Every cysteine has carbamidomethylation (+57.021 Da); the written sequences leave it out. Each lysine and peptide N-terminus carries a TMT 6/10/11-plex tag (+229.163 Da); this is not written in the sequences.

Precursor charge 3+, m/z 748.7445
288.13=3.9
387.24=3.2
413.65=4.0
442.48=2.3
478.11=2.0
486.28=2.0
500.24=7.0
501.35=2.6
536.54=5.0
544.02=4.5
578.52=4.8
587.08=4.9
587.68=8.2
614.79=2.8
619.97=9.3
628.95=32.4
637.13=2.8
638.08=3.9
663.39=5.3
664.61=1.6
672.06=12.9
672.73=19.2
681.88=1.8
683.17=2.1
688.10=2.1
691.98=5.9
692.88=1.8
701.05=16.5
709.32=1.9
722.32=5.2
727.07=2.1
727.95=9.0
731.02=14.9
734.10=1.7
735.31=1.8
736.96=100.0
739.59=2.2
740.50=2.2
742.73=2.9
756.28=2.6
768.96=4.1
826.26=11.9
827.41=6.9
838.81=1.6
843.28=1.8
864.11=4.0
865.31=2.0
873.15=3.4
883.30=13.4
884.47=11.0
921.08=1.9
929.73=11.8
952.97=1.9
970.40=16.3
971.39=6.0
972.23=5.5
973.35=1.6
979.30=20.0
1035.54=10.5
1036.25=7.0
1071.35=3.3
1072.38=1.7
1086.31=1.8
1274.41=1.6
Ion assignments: 628.95 = b9-H2O++; 979.30 = b16++; 701.05 = y13++ or b11-H2O++; 970.40 = y9+; 883.30 = y8+; 672.06 = b10-H2O++; 826.26 = y7+; 929.73 = b15++; 1035.54 = b17++; 500.24 = y4+; 827.41 = y7+ isotope; 971.39 = y9+ isotope; 413.65 = y7++; 288.13 = y2+; 1071.35 = y10+; 387.24 = y3+; 742.73 = precursor-H2O+++; 501.35 = y4+ isotope; 756.28 = b4+; 1072.38 = y10+ isotope; 1274.41 = b9+
Matches: {"IWNLSENSTSGPTQLVLR": "99%"}
Formula: C96[13C]4H163N26[15N]O31
Calculated monoisotopic mass: 2243.2113 Da
Precursor error: +0.2 ppm
Explained intensity: 41%
Protein match: F-box-like/WD repeat-containing protein TBL1XR1 (Tbl1xr1, Q8BHJ5)
Order taken from the database: I1-L4, S5-S8, P12-Q14

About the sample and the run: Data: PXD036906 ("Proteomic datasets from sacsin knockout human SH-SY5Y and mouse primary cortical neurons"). The analysed material came from Mus musculus. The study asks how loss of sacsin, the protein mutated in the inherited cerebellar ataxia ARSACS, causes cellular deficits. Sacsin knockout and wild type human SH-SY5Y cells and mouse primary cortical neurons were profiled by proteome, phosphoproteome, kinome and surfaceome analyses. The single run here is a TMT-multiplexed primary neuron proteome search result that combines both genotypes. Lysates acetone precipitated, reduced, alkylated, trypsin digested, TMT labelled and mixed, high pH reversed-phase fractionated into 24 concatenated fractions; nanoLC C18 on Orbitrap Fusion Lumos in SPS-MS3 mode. The peptides result from digestion with trypsin. Frag. method: CID. Fragments were measured at unit resolution, so match them within 0.5 m/z.